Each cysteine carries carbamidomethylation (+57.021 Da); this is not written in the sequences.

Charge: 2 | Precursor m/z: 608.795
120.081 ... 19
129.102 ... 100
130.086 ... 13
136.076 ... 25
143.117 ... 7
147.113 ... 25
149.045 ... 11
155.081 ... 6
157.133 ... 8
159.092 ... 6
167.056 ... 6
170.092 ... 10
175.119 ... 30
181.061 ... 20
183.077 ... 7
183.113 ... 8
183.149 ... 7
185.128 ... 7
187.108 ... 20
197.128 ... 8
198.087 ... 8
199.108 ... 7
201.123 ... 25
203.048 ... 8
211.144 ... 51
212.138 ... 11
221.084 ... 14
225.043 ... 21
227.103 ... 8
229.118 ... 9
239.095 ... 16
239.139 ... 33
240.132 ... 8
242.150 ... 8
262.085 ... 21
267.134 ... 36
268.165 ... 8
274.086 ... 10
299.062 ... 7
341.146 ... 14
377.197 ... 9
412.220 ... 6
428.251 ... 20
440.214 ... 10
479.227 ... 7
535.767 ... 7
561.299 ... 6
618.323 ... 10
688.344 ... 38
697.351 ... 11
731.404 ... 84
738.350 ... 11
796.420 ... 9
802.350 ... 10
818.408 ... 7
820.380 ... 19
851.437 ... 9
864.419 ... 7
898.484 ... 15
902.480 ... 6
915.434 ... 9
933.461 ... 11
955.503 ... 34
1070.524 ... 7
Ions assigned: 175.119 is y1+, 198.087 is b2-CH4SO+, 262.085 is b2+, 377.197 is y3+, 688.344 is y6+, 898.484 is y8+, 955.503 is y9+
Interpretation: NM(ox)GPLPVDMAR (fairly high)
Modifications: oxidation on M2
Theoretical neutral mass: 1215.5740 Da
Precursor neutral mass: 1215.575 Da
Probably co-isolated: DLKPENVLLDAHM(ox)NAK (3+), giving 147.113 is y1+, 229.118 is b2+, 479.227 is y4+, 697.351 is b6+, 796.420 is b7+, 802.350 is y7+, 915.434 is y8+

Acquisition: The sample was taken from Homo sapiens. Conditions of this sample: strain: MOLM-14; material: cells; genotype: NRAS G12C; extract: multiplexed kinase inhibitor bead enrichment. The digest was prepared with trypsin. The peptide ions were fragmented by HCD; the mass spectrometer was Q Exactive HF.